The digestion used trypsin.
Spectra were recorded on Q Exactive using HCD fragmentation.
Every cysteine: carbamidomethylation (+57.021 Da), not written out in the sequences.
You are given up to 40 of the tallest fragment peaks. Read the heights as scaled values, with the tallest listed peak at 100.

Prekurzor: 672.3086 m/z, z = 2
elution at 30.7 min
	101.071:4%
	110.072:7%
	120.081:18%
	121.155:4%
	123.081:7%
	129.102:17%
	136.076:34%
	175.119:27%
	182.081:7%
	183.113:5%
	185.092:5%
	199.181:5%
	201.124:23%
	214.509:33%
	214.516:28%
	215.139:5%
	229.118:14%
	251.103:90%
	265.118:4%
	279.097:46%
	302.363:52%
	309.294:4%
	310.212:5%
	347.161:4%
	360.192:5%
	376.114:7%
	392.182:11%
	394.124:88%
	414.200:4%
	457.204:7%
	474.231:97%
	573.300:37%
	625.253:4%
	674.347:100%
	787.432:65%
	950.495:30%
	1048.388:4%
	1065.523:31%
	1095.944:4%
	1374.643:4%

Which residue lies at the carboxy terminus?
Residue: arginine (R).

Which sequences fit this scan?
DYDYLTVPSDR, probability 0.99

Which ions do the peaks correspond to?
y1 175.119, y4 474.231, y5 573.300, y6 674.347, y7 787.432, y8 950.495, y9 1065.523, b2 279.097, b3 394.124, y4-NH3 457.204, b3-H2O 376.114, a2 251.103, int. TV-H2O 183.113, int. PS 185.092, int. TV 201.124, int. LT 215.139, int. DYL 392.182, Y immonium 136.076